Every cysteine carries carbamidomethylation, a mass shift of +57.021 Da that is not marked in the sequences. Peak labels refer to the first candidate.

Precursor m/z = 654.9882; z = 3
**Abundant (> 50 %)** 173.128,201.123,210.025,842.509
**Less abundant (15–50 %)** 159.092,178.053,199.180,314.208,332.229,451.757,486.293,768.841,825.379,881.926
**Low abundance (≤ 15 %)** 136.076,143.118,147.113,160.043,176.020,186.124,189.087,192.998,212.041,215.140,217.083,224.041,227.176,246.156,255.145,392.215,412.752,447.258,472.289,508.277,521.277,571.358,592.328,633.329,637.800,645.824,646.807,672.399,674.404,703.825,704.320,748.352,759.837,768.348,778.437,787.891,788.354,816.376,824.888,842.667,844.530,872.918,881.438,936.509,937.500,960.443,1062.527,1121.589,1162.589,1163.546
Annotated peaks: {"y1": 147.113, "y3": 332.229, "y4": 447.258, "y6": 633.329, "y7": 748.352, "y10": 1062.527, "y11": 1163.546, "y12++": 646.807, "y13++": 704.320, "y14++": 768.841, "y15++": 825.379, "y16++": 881.926, "b2": 201.123, "b3": 314.208, "b15++": 816.376, "y12-H2O++": 637.800, "y14-H2O++": 759.837, "y16-H2O++": 872.918, "a2": 173.128, "int. GK": 186.124, "int. LL-CO": 199.180, "int. LL": 227.176}
Sequence: SLLLEDETGEKDAN(+0.98)DGKK [very likely]
Chemical formula: C81H135N21O35; Error: -0.1 ppm; Neutral mass: 1961.943 Da

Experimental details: Taxonomy: Arabidopsis thaliana. Anti-myc or anti-GFP magnetic bead IP from flower extracts, formaldehyde crosslinking in some; trypsin digestion; nanoLC-MS/MS on Q Exactive+ or TripleTOF 5600; spectral count quantification. Enzyme: trypsin.